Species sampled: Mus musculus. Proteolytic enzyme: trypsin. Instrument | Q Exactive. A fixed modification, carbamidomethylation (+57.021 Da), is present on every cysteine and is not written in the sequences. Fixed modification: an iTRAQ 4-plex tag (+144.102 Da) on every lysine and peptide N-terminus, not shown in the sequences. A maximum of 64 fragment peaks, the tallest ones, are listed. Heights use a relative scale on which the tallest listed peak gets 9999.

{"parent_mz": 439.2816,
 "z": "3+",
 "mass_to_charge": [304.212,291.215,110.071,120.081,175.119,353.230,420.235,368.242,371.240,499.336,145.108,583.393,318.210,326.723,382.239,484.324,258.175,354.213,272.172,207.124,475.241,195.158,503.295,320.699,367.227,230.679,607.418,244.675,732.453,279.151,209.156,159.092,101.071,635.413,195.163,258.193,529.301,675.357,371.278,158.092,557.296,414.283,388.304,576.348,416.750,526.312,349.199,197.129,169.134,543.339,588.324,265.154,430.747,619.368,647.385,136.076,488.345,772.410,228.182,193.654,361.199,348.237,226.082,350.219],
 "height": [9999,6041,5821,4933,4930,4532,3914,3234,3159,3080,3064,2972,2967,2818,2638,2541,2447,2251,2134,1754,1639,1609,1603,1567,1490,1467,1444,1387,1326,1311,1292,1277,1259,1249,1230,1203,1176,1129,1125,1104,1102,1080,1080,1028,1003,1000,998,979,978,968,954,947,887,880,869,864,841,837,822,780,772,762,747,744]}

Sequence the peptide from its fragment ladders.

The neutral mass is 1314.823 Da for the 3+ precursor at m/z 439.2816.

y ladder, starting at 19.018 for water plus a proton, read from the C-terminus:
y1 175.119: +156.101 = R
y3 371.240: +196.121 = possibly P + V (order not shown)
y4 484.324: +113.084 = L/I
y5 583.393: +99.069 = V
Last y ion to whole peptide (MH+): 732.44 = a gap of unknown composition

The b ladder begins at 1.007 (a proton) and is read from the N-terminus:
b1 258.193: +257.186 = L/I with the terminal +144.10
b2 371.278: +113.085 = L/I
b3 499.336: +128.058 = Q

Across the two ladders, b 499.336 to the complement of y 583.393: 234.11 = possibly A + Y, or F + S, or H + P (order not shown)

What the steps support is LLQ<gap 234.11>VL<gap 196.121>R; they leave the rest open. Leu and Ile weigh the same, so both are written L.

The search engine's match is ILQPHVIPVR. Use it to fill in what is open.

234.11: PH, 234.112 by calculation
196.121: PV, 196.121 by calculation
Calculated mass 1314.826 Da; observed 1314.823 Da.

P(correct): 0.99
Ions assigned: 110.071 (immonium H) | 175.119 (y1) | 353.230 (y3-H2O) | 371.240 (y3) | 499.336 (b3) | 145.108 (tag ion) | 583.393 (y5) | 484.324 (y4) | 354.213 (y3-NH3) | 367.227 (b5 2+) | 101.071 (immonium Q) | 258.193 (b1) | 371.278 (b2) | 158.092 (y1-NH3) | 350.219 (HVI internal)